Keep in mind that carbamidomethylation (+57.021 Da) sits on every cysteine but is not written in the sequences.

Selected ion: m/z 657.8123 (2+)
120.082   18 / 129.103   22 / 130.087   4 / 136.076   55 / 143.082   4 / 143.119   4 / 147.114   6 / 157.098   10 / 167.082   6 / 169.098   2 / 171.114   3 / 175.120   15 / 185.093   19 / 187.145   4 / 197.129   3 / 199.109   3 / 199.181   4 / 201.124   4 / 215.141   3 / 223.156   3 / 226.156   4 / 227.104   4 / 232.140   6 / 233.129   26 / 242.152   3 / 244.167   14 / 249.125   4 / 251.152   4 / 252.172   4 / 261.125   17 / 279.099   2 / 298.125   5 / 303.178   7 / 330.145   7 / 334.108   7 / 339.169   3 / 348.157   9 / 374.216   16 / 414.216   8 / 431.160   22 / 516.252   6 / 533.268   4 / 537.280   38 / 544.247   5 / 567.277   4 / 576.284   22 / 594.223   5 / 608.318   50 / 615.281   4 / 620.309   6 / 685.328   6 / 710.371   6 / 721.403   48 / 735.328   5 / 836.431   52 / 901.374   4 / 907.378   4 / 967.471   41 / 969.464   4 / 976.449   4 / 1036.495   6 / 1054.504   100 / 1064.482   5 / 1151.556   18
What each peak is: y1+ = 175.12 | y2+ = 232.14 | y3+ = 303.18 | y4+ = 374.22 | y5+ = 537.28 | y6+ = 608.32 | y7+ = 721.40 | y8+ = 836.43 | y9+ = 967.47 | y10+ = 1054.50 | y11+ = 1151.56 | y11++ = 576.28 | b2+ = 261.13 | b3+ = 348.16 | b5+ = 594.22 | y10-H2O+ = 1036.50 | y11-H2O++ = 567.28 | b3-H2O+ = 330.15 | a2+ = 233.13 | internal AA = 143.08 | internal PS-CO = 157.10 | internal PS-H2O = 167.08 | internal PS = 185.09 | internal SMD = 334.11 | internal PSMD = 431.16 | internal PSMDL = 544.25 | internal PSMDLA = 615.28 | imm. Y = 136.08
Assignment: YPSMDLAYAAGR (prob. 0.99)
Mods: none | Molecular formula: C58H87N15O18S | Calculated mass: 1313.6074 Da | Precursor mass error: +2.0 ppm | Share of listed intensity explained: 77% | Bonds covered: 11 of 11 | Precursor neutral mass: 1313.610 Da

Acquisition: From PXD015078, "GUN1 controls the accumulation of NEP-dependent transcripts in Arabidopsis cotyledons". The sample is from Arabidopsis thaliana. Sample conditions: strain: Col-0; genotype: wild type; material: seedlings (cotyledons); treatment: none (no lincomycin); time: 6 days after sowing; extract: soluble protein fraction. Digestion of the proteins employed trypsin. Measurements were performed with Q Exactive as the instrument.